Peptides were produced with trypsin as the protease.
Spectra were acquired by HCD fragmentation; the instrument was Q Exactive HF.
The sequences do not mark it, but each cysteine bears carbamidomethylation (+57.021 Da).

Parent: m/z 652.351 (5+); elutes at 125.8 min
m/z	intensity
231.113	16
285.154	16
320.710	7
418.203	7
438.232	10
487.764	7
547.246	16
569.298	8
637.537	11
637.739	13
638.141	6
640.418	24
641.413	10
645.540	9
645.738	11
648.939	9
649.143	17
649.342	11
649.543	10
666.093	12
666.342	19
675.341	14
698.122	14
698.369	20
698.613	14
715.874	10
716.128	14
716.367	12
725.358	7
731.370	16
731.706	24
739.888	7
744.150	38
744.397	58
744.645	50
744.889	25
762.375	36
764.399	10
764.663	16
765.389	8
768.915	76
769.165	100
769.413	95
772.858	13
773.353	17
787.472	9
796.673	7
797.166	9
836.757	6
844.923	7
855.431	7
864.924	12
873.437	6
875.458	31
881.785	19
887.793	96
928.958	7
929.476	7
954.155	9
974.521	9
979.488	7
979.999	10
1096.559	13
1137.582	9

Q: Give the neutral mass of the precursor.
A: Multiplying (m/z − 1.00728) by 5 gives a neutral mass of 3256.719 Da.

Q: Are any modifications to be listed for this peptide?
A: None.

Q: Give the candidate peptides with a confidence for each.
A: GQVLAKPGTITPHTKFESEVYVLSKEEGGR (99%)

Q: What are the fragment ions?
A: b3 = 285.154, y4 = 418.203, y8²⁺ = 438.232, y9²⁺ = 487.764, y5 = 547.246, y10²⁺ = 569.298, precursor-NH3⁵⁺ = 648.939, precursor-NH3⁵⁺ iso1 = 649.143, precursor-NH3⁵⁺ iso2 = 649.342, precursor-NH3⁵⁺ iso3 = 649.543, y6 = 675.341, y19³⁺ = 731.370, y19³⁺ iso1 = 731.706, y7 = 762.375, y23³⁺ = 855.431, y15²⁺ = 864.924, y8 = 875.458, y24³⁺ = 887.793, y16²⁺ = 928.958, y26³⁺ = 954.155, y9 = 974.521, y17²⁺ = 979.488, y19²⁺ = 1096.559, y10 = 1137.582

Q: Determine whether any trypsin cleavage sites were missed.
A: Yes: after K15 and K25 (2 in all).